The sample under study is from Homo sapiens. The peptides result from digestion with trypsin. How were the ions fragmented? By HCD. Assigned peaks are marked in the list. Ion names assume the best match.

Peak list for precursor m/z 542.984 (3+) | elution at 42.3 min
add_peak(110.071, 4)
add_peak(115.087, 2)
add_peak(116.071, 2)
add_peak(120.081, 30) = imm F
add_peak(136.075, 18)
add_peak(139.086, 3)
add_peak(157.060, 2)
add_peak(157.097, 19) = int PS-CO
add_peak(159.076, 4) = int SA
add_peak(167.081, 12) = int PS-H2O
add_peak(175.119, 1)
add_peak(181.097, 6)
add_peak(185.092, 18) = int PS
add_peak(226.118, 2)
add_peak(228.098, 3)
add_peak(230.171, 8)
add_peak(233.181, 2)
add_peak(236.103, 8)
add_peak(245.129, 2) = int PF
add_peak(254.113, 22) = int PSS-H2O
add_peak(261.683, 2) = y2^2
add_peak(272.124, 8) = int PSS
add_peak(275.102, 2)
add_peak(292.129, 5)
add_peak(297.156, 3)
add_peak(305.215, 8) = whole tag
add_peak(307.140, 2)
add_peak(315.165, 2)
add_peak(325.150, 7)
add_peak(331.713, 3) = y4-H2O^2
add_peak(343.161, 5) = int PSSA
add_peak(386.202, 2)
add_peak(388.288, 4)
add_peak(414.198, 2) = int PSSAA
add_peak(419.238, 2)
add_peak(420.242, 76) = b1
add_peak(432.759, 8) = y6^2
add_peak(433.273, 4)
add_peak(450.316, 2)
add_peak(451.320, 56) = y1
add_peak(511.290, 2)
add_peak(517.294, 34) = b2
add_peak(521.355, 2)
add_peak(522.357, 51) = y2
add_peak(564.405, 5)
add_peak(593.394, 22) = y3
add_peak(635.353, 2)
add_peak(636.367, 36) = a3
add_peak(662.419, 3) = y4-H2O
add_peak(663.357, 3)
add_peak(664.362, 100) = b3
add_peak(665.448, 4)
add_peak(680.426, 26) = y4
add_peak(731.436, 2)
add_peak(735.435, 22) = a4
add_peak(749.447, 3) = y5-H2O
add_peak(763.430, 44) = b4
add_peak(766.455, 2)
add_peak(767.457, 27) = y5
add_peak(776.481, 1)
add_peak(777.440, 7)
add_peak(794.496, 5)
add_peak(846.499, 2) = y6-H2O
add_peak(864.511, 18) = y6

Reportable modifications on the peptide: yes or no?
Yes, the peptide has a TMTpro tag on the N-terminus and a TMTpro tag on K10.

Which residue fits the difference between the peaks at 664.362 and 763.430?
Here the gap is 99.068, a match for valine (V) with its residue mass of 99.068.

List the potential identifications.
(tmtpro)-DPFVPSSAAK(tmtpro), 0.99

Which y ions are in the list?
y1, y2, y3, y4, y5 and y6.

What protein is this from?
Epidermal growth factor receptor substrate 15-like 1 (EPS15L1, Q9UBC2), residues 839 to 848.

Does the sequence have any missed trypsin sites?
Missed sites: 0.